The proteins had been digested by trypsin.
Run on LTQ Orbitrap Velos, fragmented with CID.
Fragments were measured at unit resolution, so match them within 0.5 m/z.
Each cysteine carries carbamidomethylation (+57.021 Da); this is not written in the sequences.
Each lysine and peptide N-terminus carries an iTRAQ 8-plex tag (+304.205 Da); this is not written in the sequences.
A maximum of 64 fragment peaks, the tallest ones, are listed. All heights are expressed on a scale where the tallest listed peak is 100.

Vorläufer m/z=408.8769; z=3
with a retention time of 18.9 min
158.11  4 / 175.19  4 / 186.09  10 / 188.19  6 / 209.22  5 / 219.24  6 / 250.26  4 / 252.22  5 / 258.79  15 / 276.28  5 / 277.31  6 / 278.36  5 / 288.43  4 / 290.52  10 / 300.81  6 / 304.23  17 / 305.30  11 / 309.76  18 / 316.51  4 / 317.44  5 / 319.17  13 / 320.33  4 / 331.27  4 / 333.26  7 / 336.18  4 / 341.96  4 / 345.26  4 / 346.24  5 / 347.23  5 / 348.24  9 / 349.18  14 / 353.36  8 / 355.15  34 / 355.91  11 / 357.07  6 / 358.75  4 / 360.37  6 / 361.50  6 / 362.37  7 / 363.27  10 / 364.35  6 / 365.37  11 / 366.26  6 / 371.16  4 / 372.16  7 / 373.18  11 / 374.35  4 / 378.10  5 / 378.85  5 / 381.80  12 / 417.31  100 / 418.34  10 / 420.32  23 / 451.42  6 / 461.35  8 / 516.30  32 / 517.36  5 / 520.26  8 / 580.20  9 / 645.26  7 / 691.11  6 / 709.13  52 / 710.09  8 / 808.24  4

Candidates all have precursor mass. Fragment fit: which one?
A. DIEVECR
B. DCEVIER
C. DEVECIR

B - DCEVIER. The matched b and y ions number 3 for A, 11 for B and 3 for C.

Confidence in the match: 0.99
Ion assignments: 175.19 = y1; 258.79 = y4(2+); 304.23 = y2; 355.15 = b3(2+); 417.31 = y3; 418.34 = y3+i; 420.32 = b1; 461.35 = b5(2+); 516.30 = y4; 517.36 = y4+i; 580.20 = b2; 645.26 = y5; 709.13 = b3; 710.09 = b3+i